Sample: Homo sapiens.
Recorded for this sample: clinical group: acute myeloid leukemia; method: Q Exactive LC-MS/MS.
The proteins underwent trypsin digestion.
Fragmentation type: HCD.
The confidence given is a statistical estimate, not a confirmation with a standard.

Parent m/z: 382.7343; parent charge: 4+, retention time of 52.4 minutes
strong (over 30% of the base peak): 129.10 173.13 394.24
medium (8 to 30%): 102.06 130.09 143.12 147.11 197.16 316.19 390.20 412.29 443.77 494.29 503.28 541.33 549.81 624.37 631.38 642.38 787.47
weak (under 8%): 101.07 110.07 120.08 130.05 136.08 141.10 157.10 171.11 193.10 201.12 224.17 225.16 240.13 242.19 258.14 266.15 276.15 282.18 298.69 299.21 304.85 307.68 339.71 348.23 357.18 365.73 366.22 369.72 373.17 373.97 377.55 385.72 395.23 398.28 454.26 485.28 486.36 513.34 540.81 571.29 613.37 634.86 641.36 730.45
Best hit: KIGLETVGVKINEK
Assignment confidence: 0.99
Other possibilities: none close
Modified residues: none; Formula: C68H122N18O21; Matched intensity: 83%; Bonds covered: 12 of 13; Source protein: Thioredoxin reductase 1, cytoplasmic (TXNRD1, Q16881); Taxon: Homo sapiens; Measured neutral mass: 1526.908 Da; Residues the ladder does not order: K1-I2
Labelled peaks: 147.11 [y1]; 276.15 [y2]; 390.20 [y3]; 503.28 [y4]; 631.38 [y5]; 316.19 [y5^2]; 730.45 [y6]; 365.73 [y6^2]; 787.47 [y7]; 394.24 [y7^2]; 443.77 [y8^2]; 494.29 [y9^2]; 242.19 [b2]; 299.21 [b3]; 412.29 [b4]; 541.33 [b5]; 642.38 [b6]; 129.10 [y1-H2O]; 130.09 [y1-NH3]; 258.14 [y2-H2O]; 373.17 [y3-NH3]; 613.37 [y5-H2O]; 307.68 [y5-NH3^2]; 385.72 [y7-NH3^2]; 549.81 [y10-H2O^2]; 634.86 [y12-H2O^2]; 224.17 [b2-H2O]; 225.16 [b2-NH3]; 282.18 [b3-NH3]; 141.10 [b3-H2O^2]; 624.37 [b6-H2O]; 513.34 [a5]; 143.12 [internal IG-CO]; 157.10 [internal VG]; 171.11 [internal IG]; 173.13 [internal TV-CO]; 201.12 [internal TV]; 357.18 [internal INE]; 398.28 [internal GVKI]; 102.06 [E immonium]